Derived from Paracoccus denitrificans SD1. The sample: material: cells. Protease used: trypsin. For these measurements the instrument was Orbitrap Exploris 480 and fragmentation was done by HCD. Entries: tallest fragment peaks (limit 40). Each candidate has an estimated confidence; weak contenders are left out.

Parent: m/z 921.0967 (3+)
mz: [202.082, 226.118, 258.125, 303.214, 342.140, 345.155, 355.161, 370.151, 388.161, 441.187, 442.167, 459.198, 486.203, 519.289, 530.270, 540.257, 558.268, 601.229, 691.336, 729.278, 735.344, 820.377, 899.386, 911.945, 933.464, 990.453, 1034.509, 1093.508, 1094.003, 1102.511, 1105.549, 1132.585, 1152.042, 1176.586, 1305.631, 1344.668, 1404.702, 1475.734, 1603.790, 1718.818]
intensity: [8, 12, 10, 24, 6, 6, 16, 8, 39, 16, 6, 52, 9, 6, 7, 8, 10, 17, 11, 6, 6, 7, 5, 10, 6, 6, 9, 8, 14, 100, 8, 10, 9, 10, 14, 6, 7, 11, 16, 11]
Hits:
1) NSWAVPQEMN(+0.98)QAVEAATLEGDTDKR, probability 95%
Monoisotopic mass: 2760.2661 Da
Mass error: +0.8 ppm
Share of listed intensity explained: 90%
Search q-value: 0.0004
Species: Paracoccus denitrificans
Identified fragments: {"202.08": "b2", "226.12": "int. PQ", "258.13": "int. WA", "303.21": "y2", "345.16": "int. SWA", "355.16": "int. PQE", "370.15": "b3-H2O", "388.16": "b3", "441.19": "b4-H2O", "442.17": "b4-NH3", "459.20": "b4", "486.20": "int. PQEM", "519.29": "y4", "530.27": "a5", "540.26": "b5-H2O", "558.27": "b5", "601.23": "int. PQEMN(+0.98)", "691.34": "y6", "820.38": "y7", "933.46": "y8", "1034.51": "y9", "1093.51": "y20-H2O++", "1094.00": "y20-NH3++", "1102.51": "y20++", "1105.55": "y10", "1152.04": "y21++", "1176.59": "y11", "1305.63": "y12", "1404.70": "y13", "1475.73": "y14", "1603.79": "y15", "1718.82": "y16"}